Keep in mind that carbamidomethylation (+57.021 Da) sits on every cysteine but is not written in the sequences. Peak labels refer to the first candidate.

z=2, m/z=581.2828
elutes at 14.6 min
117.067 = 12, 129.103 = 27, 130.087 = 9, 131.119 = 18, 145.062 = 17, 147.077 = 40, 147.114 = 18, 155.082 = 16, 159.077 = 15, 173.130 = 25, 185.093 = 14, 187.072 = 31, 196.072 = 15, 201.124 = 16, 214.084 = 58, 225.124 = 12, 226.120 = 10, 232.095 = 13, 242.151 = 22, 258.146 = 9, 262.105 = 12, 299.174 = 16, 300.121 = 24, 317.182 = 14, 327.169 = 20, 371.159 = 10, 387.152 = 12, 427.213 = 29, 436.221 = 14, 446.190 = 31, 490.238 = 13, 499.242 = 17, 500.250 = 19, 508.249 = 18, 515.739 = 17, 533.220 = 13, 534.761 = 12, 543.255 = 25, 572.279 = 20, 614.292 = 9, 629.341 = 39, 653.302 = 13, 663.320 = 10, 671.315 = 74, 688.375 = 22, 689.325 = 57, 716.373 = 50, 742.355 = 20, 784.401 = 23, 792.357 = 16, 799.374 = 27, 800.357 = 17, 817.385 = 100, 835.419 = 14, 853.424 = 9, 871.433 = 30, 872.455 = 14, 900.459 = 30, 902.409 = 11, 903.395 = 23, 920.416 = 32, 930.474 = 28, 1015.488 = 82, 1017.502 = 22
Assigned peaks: 147.08 y2 +AG | 262.11 y3 +D | 446.19 y5 +PS | 533.22 y6 +S | 689.33 y7 +R | 817.39 y8 +Q | 930.47 y9 +L | 1017.50 y10 +S | 145.06 b2 +GS | 232.10 b3 +S | 629.34 b6 +LQR | 716.37 b7 +S | 900.46 b9 +PS | 1015.49 b10 +D | 508.25 b10^2 | 671.32 y7-H2O | 799.37 y8-H2O | 800.36 y8-NH3 | 500.25 y10-H2O^2 | 214.08 b3-H2O | 327.17 b4-H2O | 499.24 b10-H2O^2 | 534.76 b11-H2O^2 | 117.07 a2 | 688.38 a7 | 872.46 a9 | 572.28 precursor-H2O^2 | 159.08 DA-CO internal | 173.13 SL-CO internal | 185.09 SP internal | 187.07 DA internal | 201.12 SL internal | 242.15 LQ internal | 300.12 PSD internal | 371.16 PSDA internal | 387.15 SPSD internal
Call: GSSLQRSPSDAG
Probability correct: 0.99
Alternative assignments: none in contention
Elemental formula: C45H76N16O20
Monoisotopic mass: 1160.5422 Da
Bonds covered: 8 of 11
Precursor neutral mass: 1160.551 Da
Specificity: one end was not made by the enzyme
Residues the ladder does not order: G1-S2, P8-S9, A11-G12

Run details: Sample details: run type: standard; material: synthetic tryptic peptide pool. These are HCD spectra acquired on Orbitrap Fusion ETD. The peptides are synthetic standards.